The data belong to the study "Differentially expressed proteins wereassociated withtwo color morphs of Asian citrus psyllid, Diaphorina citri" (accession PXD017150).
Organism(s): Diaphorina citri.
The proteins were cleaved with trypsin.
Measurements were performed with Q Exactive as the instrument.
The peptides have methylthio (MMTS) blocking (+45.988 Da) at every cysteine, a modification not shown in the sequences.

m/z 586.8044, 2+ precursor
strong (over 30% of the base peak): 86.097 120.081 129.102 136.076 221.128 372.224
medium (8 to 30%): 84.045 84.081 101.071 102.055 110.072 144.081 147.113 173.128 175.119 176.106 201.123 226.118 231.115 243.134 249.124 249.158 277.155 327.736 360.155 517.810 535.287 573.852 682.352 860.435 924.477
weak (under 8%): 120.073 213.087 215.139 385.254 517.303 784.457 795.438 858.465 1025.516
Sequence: FTELFYPGAK
How sure: high, 99%
Competing matches: none
Elemental formula: C58H81N11O15
Calculated monoisotopic mass: 1171.5914 Da
Precursor error: +2.5 ppm
Peak labels:
  84.045 E-H2O immonium
  84.081 K-NH3 immonium
  86.097 L/I immonium
  102.055 E immonium
  120.081 F immonium
  129.102 y1-H2O
  136.076 Y immonium
  147.113 y1
  201.123 y2-NH3
  215.139 int(EL-CO)
  221.128 a2
  226.118 int(PGA)
  231.115 b2-H2O
  243.134 int(EL)
  249.124 b2
  360.155 b3-H2O
  372.224 y4
  535.287 y5
  682.352 y6
  795.438 y7
  924.477 y8
  1025.516 y9